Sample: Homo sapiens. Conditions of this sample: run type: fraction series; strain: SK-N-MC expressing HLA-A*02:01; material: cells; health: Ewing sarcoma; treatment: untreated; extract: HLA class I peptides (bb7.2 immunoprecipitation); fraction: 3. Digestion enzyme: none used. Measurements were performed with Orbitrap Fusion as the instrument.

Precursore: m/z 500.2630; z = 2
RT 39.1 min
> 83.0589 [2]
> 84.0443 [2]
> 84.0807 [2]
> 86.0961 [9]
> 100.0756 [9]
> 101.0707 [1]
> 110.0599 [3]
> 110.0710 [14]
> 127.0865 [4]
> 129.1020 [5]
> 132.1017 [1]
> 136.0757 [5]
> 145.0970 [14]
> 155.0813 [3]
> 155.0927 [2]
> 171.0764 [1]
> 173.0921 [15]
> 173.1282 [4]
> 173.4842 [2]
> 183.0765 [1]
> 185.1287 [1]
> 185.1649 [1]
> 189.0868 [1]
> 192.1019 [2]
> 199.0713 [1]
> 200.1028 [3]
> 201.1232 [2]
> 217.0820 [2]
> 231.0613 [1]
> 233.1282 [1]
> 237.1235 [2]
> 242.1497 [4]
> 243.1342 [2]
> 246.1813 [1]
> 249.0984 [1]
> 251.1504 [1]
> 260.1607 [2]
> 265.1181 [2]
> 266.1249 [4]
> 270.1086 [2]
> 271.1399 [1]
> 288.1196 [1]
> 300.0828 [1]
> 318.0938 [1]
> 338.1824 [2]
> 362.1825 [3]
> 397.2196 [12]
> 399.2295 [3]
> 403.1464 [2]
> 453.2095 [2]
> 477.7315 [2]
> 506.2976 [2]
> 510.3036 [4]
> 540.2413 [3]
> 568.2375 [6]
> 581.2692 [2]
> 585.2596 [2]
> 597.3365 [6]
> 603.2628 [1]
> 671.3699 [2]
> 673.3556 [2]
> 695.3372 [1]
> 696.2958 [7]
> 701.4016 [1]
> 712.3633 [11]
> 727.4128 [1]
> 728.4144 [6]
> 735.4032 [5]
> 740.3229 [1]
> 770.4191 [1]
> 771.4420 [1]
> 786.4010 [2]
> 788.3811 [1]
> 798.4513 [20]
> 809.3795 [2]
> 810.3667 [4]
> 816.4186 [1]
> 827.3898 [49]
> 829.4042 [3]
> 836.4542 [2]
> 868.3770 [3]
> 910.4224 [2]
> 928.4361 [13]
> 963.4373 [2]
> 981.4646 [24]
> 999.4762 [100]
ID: YTAGTPYKV
Estimated probability: 0.35
Precursor neutral mass: 998.511 Da
Fragment assignments:
K-NH3 immonium	84.0807
y1-H2O+	100.0756
Y immonium	136.0757
a2+	237.1235
y2+	246.1813
b2+	265.1181
y4+	506.2976
y7+	735.4032
y8+	836.4542
Probably co-isolated: ATDDSLHQL, charge 2, m/z 500.24; its peaks: y1+ 132.1017, b2+ 173.0921, y2+ 260.1607, b3+ 288.1196, y3+ 397.2196, b4+ 403.1464, y4+ 510.3036, y5+ 597.3365, b6+ 603.2628, y6+ 712.3633, b7+ 740.3229, y7+ 827.3898, b8+ 868.3770, y8+ 928.4361